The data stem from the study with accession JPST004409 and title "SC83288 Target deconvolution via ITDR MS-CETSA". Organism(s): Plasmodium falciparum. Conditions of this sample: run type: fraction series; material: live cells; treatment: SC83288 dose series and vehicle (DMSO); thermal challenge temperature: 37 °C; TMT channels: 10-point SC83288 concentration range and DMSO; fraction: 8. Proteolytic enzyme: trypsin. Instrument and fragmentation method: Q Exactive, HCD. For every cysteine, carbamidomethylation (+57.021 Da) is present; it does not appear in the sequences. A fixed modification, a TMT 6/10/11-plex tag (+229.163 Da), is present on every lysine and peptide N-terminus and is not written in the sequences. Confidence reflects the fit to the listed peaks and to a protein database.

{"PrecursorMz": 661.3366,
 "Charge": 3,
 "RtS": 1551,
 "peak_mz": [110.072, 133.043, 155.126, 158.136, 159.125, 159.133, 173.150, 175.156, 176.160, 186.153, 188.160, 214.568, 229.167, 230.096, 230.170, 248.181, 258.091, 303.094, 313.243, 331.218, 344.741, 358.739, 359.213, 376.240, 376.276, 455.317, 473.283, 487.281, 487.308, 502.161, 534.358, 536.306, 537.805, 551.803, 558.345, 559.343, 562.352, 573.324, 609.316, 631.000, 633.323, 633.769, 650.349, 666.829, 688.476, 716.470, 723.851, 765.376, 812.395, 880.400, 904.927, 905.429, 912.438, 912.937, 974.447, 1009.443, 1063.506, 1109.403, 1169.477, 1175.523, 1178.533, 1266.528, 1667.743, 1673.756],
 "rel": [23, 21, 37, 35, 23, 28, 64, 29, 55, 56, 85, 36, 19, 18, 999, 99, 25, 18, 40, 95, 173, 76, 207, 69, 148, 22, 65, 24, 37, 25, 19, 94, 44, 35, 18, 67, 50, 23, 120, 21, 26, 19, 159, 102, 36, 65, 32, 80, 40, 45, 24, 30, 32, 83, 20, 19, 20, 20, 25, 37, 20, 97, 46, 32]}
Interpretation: EKPCEDDNCK
Estimated confidence: 99%
Modifications: only the fixed ones; Molecular formula: C73[13C]12H139N18[15N]3O28S2; Monoisotopic mass: 1980.9853 Da; Bond coverage: 9 of 9; Observed mass: 1980.988 Da; Residues the ladder does not order: none
Ion assignments:
cleaved tag	230.170
b1+	359.213
y3+	650.349
y1+	376.276
b6++	609.316
b7++	666.829
y8+	1266.528
a1+	331.218
y2+	536.306
y4+	765.376
b2++	358.739
b2+	716.470
y5+	880.400
y9++	812.395
a2+	688.476
b5++	551.803
b8++	723.851
y3-NH3+	633.323
internal PCED	502.161
y7+	1169.477
b4++	487.281
imm(C(cam))	133.043
y6+	1009.443
y8++	633.769